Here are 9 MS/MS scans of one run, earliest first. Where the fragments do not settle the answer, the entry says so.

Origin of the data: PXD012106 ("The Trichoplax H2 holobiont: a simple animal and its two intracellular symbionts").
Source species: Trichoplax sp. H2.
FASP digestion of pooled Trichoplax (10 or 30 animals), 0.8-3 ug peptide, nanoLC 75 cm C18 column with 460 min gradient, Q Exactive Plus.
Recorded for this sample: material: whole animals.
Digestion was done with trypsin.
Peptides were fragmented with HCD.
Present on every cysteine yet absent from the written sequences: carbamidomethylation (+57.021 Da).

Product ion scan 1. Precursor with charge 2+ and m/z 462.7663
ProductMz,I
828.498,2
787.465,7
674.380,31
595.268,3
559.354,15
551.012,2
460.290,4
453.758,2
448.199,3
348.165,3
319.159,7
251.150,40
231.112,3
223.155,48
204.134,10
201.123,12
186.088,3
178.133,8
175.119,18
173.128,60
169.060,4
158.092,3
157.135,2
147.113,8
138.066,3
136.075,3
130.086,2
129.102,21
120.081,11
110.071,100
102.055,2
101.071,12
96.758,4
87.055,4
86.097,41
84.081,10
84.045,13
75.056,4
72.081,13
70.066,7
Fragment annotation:
y1: 175.119
y4: 460.290
y5: 559.354
y6: 674.380
y7: 787.465
b2: 251.150
y1-17: 158.092
b3-18: 348.165
a2: 223.155
precursor-18(2+): 453.758
imm V: 72.081
imm L/I: 86.097
imm H: 110.071
Sequences that fit: {"HLDVVSVR": "high, 90%"}
Mass error: -0.9 ppm; From protein: Eukaryotic translation initiation factor 4H (TRIADDRAFT_51503, B3RJK9); Order taken from the database: V5-V7

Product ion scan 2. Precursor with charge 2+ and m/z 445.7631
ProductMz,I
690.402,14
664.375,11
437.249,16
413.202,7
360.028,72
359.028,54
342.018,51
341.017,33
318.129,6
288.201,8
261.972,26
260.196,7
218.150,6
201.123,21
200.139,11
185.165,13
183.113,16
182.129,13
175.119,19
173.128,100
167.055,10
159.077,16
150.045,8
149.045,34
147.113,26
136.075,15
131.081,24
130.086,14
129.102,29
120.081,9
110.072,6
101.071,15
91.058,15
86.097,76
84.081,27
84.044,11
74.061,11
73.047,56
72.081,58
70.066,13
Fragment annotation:
y1: 147.113
y2: 260.196
y6: 690.402
b2: 201.123
y1-18: 129.102
y1-17: 130.086
b2-18: 183.113
a1: 74.061
a2: 173.128
precursor-17(2+): 437.249
internal SET: 318.129
imm V: 72.081
imm E-18: 84.044
imm K-17: 84.081
imm L/I: 86.097
Sequences that fit: {"TVSETLIK": "low, 40%", "anything else": "low, 60%"}

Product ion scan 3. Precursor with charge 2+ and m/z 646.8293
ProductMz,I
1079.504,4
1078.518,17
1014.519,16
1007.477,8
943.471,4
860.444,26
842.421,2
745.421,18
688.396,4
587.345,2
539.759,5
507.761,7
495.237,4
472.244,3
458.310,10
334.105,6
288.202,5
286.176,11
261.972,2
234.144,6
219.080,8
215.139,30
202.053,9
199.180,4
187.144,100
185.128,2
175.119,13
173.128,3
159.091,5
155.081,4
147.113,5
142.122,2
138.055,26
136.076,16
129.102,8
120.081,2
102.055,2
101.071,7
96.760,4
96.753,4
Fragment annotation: no ion series assigned
Sequences that fit: unknown

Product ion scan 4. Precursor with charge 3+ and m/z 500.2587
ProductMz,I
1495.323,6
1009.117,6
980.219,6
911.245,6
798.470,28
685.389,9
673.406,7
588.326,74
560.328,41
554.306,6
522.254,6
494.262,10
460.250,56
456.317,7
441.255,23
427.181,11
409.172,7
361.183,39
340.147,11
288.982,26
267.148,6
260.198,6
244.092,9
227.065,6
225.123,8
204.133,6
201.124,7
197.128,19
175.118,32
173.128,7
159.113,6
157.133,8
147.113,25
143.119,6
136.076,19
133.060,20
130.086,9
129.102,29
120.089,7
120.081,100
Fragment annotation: no ion series assigned
Sequences that fit: no reliable match
A peptide near this m/z would explain some peaks: RAVNFILDNPVIK (3+, m/z 500.30): y1 147.113, y2 260.198, b4 441.255, y4 456.317, b5 588.326, y6 685.389, y7 798.470

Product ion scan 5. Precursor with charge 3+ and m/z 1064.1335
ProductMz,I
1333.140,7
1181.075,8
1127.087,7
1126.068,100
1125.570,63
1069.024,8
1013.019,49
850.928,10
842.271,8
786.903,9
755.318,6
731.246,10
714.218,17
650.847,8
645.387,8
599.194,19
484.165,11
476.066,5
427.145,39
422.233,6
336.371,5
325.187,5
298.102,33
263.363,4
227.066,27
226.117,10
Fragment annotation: no ion series assigned
Sequences that fit: unknown

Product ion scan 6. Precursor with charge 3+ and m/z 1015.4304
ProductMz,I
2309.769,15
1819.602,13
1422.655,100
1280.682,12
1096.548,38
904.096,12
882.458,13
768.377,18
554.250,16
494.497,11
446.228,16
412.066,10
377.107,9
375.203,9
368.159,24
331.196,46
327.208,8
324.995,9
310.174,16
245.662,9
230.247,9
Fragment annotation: no ion series assigned
Sequences that fit: none found

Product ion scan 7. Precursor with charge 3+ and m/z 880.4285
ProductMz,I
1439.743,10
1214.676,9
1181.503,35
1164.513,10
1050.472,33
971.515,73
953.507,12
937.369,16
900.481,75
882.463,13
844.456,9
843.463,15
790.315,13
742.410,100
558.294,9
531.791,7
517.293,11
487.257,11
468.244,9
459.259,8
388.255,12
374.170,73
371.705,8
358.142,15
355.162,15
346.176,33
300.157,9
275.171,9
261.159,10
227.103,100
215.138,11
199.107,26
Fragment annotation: no ion series assigned
Sequences that fit: not identified

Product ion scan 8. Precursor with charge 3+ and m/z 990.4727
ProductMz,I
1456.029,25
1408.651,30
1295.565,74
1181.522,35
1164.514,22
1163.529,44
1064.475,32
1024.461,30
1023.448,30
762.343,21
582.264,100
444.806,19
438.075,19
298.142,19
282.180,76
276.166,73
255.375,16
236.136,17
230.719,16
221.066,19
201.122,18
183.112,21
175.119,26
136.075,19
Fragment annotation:
y1: 175.119
y2: 276.166
y6: 762.343
y8: 1023.448
y10: 1181.522
y11: 1295.565
y12: 1408.651
b10: 1163.529
b10(2+): 582.264
y10-17: 1164.514
Sequences that fit: {"SEFKDVDENVVVTVLNSANFNEQDTR": "high, 90%"}
Mass error: -2.9 ppm; From protein: WW domain-containing protein (TRIADDRAFT_51704, B3RKJ6); Order taken from the database: S1-V10, V11-V14, S17-A18, N19-F20, N21-D24

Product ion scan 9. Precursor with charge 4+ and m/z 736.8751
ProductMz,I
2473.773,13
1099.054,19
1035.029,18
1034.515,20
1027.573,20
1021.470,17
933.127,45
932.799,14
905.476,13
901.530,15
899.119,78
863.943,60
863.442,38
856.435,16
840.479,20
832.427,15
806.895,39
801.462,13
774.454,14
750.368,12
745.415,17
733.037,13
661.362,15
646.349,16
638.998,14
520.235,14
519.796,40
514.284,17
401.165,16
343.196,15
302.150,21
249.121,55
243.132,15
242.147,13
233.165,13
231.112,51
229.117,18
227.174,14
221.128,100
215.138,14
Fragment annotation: no ion series assigned
Sequences that fit: unidentified